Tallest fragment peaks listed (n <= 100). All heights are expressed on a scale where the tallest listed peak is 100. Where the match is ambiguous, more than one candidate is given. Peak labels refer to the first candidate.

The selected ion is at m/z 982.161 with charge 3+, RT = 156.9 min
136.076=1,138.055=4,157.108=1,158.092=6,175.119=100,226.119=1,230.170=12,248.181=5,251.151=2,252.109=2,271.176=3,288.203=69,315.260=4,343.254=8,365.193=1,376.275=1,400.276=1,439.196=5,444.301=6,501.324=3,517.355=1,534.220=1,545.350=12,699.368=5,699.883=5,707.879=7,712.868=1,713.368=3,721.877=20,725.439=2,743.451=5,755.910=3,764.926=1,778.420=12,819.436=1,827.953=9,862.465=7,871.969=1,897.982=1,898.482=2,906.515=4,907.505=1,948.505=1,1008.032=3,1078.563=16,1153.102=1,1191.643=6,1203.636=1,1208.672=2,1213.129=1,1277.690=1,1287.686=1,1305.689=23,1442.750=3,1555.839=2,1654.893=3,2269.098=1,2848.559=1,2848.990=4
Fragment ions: 175.119 y1+; 288.203 y2+; 439.196 y3+; 343.254 b1+; 444.301 b2+; 545.350 b3+; 743.451 b5+; 906.515 b6+; 1078.563 b8+; 1191.643 b9+; 1305.689 b10+; 1442.750 b11+; 721.877 b11++; 1555.839 b12+; 778.420 b12++; 1654.893 b13+; 827.953 b13++; 157.108 y1-H2O+; 158.092 y1-NH3+; 271.176 y2-NH3+; 725.439 b5-H2O+; 1287.686 b10-H2O+; 712.868 b11-H2O++; 713.368 b11-NH3++; 819.436 b13-NH3++; 862.465 b14-H2O++; 897.982 b15-H2O++; 898.482 b15-NH3++; 948.505 b16-H2O++; 315.260 a1+; 517.355 a3+; 1277.690 a10+; 251.151 int(HL); 252.109 int(NH); 365.193 int(LNH); 534.220 int(PTYGD); 136.076 immonium Y; 230.170 whole tag
Interpretation: (tmt)-LTTPTYGDLNHLVSATM(ox)SGVTTC(triox)LR
Certainty: probable
Next best: n/a
Chemical formula: C121[13C]4H207N32[15N]O44S2
Calculated mass: 2943.4521 Da
Cleavages seen: 14 of 24
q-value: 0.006

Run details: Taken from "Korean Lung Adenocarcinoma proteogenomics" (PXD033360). This sample is of Homo sapiens origin. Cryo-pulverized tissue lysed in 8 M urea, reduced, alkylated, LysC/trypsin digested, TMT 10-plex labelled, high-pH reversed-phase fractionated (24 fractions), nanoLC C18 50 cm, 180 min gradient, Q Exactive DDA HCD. Sample conditions: material: lung tissue; clinical group: never-smoker lung adenocarcinoma without EGFR or ALK alteration; extract: tryptic peptides, high-pH reversed-phase fraction, global proteome; fraction: 11. Digest: trypsin. Data were collected with HCD fragmentation on Q Exactive.